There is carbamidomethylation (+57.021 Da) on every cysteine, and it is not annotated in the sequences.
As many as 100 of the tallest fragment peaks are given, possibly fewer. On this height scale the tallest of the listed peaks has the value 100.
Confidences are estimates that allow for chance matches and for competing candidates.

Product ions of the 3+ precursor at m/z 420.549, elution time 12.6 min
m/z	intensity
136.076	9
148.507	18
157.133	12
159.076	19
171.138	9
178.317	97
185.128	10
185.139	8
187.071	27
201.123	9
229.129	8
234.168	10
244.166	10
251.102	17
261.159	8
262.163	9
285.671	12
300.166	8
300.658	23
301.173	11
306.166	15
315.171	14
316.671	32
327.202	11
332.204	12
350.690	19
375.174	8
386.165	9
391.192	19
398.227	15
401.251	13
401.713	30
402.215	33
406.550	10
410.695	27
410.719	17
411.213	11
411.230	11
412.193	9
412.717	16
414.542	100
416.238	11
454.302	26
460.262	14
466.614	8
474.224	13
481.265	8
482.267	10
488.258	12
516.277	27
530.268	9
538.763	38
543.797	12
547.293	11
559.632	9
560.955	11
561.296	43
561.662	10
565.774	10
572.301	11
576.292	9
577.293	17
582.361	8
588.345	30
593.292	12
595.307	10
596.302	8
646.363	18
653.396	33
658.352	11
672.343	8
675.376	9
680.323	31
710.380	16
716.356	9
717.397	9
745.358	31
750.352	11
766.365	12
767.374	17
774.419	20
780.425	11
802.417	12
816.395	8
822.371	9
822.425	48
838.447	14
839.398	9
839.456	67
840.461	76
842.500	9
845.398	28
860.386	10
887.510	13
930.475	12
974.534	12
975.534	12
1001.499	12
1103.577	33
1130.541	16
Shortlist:
1. QAIADEAEREK [fairly high, 90%]
Mods: none
Elemental formula: C51H86N16O21
Calculated mass: 1258.6153 Da
Explained intensity: 20%
Backbone bonds with an ion: 8 of 10
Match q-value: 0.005
Measured neutral mass: 1258.625 Da
Peak annotations: y5(2+) (316.67) | c4 (401.25) | prec-H2O(3+) (414.54) | z3 (416.24) | y8(2+) (474.22) | c5 (516.28) | y4 (561.30) | c10(2+) (565.77) | c7 (716.36) | z6 (745.36) | c8 (845.40) | z7 (860.39) | c9 (1001.50) | c10 (1130.54)

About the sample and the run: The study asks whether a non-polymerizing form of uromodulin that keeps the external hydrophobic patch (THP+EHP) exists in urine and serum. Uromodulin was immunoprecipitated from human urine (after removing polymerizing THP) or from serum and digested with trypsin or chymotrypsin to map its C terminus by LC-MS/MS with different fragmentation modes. Conditions of this sample: organism: Homo sapiens; method: Orbitrap Fusion Lumos, trypsin digest, EThcD. Digestion was done with trypsin. The fragmentation method was EThcD.